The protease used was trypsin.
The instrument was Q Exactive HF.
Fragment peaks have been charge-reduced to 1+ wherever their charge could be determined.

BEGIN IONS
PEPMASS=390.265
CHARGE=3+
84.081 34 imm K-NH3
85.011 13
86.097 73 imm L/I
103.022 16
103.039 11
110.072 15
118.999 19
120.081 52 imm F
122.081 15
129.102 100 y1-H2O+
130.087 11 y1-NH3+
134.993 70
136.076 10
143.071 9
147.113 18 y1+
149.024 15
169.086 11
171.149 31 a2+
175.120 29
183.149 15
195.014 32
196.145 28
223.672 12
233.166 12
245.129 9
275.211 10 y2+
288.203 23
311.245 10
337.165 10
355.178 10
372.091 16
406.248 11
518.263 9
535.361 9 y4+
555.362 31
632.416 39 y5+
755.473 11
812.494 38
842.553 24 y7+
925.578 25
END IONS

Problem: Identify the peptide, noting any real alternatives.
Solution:
1) VVKPLPFLKK 0.99

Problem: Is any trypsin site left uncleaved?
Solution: Yes: after K9 (1 in all).

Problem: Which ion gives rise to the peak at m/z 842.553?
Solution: m/z 842.553, ion y7+, the last 7 residues (PLPFLKK), charge 1+.

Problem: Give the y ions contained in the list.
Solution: y1, y2, y4, y5 and y7.

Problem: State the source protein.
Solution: Dolichyl-phosphate-mannose--protein mannosyltransferase 4 (PMT4, P46971, Saccharomyces cerevisiae), residues 535 to 544.